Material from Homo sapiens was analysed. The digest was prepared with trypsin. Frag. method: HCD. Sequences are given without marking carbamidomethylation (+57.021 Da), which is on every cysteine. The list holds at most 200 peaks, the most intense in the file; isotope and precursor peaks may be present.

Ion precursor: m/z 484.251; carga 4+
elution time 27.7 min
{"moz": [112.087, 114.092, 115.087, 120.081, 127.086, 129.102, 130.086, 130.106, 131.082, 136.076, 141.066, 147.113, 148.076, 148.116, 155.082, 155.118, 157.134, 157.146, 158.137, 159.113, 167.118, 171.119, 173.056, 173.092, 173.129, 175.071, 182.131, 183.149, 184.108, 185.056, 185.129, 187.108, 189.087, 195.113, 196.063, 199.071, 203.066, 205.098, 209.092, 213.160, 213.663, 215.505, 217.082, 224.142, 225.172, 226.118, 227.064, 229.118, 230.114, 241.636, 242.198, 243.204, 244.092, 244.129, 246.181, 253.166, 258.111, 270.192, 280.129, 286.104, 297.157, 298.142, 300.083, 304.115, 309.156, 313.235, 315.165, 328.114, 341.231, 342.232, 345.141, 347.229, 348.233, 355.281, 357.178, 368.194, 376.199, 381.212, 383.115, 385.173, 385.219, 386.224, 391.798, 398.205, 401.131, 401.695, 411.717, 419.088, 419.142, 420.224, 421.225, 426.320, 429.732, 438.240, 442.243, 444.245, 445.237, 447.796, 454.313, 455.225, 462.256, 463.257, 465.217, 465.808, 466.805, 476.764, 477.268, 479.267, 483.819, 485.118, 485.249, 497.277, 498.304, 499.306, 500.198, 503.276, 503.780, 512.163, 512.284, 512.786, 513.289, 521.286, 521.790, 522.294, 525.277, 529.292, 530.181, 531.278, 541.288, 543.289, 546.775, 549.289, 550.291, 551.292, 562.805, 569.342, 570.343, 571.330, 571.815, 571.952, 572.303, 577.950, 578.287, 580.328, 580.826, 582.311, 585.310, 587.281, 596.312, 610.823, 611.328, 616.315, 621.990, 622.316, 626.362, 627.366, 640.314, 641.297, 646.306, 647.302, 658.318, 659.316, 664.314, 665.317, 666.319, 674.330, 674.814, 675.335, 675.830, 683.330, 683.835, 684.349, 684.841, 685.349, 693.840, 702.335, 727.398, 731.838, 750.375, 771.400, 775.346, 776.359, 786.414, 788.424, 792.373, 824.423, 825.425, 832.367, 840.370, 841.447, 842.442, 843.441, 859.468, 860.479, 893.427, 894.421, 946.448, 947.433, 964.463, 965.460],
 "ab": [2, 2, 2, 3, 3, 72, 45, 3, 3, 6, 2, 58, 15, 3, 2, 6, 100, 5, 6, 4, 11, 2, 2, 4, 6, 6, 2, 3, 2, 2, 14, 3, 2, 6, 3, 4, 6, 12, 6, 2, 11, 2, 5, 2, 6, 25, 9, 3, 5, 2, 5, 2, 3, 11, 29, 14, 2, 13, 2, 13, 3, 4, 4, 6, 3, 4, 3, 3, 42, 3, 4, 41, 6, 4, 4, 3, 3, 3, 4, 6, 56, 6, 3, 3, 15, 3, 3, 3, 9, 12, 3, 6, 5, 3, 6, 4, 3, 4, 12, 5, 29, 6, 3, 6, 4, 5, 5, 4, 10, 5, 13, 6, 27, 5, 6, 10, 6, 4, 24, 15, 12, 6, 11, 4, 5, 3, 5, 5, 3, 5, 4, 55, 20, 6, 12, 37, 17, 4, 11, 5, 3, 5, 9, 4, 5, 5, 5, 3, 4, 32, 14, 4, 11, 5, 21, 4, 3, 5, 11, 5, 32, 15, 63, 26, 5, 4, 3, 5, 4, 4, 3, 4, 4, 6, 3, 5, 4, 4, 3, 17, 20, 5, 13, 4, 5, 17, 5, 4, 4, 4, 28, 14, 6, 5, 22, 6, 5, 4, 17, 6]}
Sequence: AIRIDGTDKATQDSDTVK
Assignment confidence: very high, 99%
Lower-ranked matches: none found
Modifications: none | Calculated mass: 1932.9752 Da | Matched intensity: 65% | Backbone bonds with an ion: 15 of 17 | Protein: Torsin-1A-interacting protein 1 (TOR1AIP1, Q5JTV8) | Residues: 441-458 | Neutral mass: 1932.975 Da
Annotated peaks: 147.113 y1, 246.181 y2, 347.229 y3, 462.256 y4, 549.289 y5, 664.314 y6, 792.373 y7, 893.427 y8, 964.463 y9, 546.775 y10++, 683.330 y13++, 185.129 b2, 341.231 b3, 171.119 b3++, 454.313 b4, 569.342 b5, 626.362 b6, 842.442 b8, 521.286 b10++, 571.815 b11++, 129.102 y1-H2O, 130.086 y1-NH3, 444.245 y4-H2O, 531.278 y5-H2O, 646.306 y6-H2O, 775.346 y7-NH3, 946.448 y9-H2O, 947.433 y9-NH3, 674.330 y13-H2O++, 674.814 y13-NH3++, 731.838 y14-H2O++, 167.118 b2-H2O, 824.423 b8-H2O, 476.764 b9-H2O++, 512.284 b10-H2O++, 562.805 b11-H2O++, 684.349 b13-H2O++, 684.841 b13-NH3++, 157.134 a2, 313.235 a3, 426.320 a4, 155.082 AT-H2O internal, 173.056 DG internal, 173.092 AT internal, 175.071 DS-CO internal, 185.056 DS-H2O internal, 189.087 TD-CO internal, 199.071 TD-H2O internal, 203.066 DS internal, 217.082 TD internal, 229.118 ID internal, 230.114 TQ internal, 242.198 IR-CO internal, 244.092 QD internal, 244.129 DK internal, 270.192 IR internal, 286.104 SDT-H2O internal, 304.115 SDT internal, 315.165 DKA internal, 345.141 TQD internal, 385.219 RID internal, 419.142 DSDT internal, 442.243 RIDG internal, 498.304 IRID internal, 112.087 immonium R-NH3, 130.106 y1-H2O iso1, 148.116 y1 iso1, 158.137 a2 iso1, 342.232 b3 iso1, 348.233 y3 iso1, 386.224 RID internal iso1, 463.257 y4 iso1, 477.268 b9-H2O++ iso1, 499.306 IRID internal iso1, 512.786 b10-H2O++ iso1, 513.289 b10-H2O++ iso2, 550.291 y5 iso1, 551.292 y5 iso2, 570.343 b5 iso1, 627.366 b6 iso1, 665.317 y6 iso1, 666.319 y6 iso2, 683.835 y13++ iso1, 825.425 b8-H2O iso1, 843.441 b8 iso1, 965.460 y9 iso1